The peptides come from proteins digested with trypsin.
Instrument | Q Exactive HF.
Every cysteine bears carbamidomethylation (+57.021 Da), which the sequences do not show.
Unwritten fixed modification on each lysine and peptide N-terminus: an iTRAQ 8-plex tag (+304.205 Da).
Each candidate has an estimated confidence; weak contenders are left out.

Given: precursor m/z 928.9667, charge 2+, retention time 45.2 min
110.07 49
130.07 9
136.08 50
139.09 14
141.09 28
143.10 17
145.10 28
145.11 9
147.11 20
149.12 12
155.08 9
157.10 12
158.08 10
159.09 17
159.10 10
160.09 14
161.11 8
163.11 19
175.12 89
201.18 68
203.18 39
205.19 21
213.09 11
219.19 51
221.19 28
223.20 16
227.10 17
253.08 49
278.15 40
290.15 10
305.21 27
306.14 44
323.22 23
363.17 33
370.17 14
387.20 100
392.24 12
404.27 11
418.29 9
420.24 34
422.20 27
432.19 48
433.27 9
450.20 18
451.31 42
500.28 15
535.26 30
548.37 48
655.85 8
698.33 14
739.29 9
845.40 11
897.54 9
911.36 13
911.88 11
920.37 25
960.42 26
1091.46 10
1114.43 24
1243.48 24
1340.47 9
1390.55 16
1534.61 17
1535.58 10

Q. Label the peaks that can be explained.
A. 136.08 imm(Y); 392.24 a1; 420.24 b1; 451.31 y1; 535.26 b2; 548.37 y2; 698.33 b3; 845.40 b4; 960.42 b5; 1091.46 b6

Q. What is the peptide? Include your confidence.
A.
  DDYFN[+0.9840]MFAPK [0.98]

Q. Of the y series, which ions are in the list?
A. y1 and y2.

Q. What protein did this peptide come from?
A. Putative leupaxin isoform X1 (C7M84_023725, A0A3R7QYB5), residues 310 to 319.

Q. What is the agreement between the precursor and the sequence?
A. The m/z should be 928.9711 in theory, so the error is -4.7 ppm.

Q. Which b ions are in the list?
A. b1, b2, b3, b4, b5 and b6.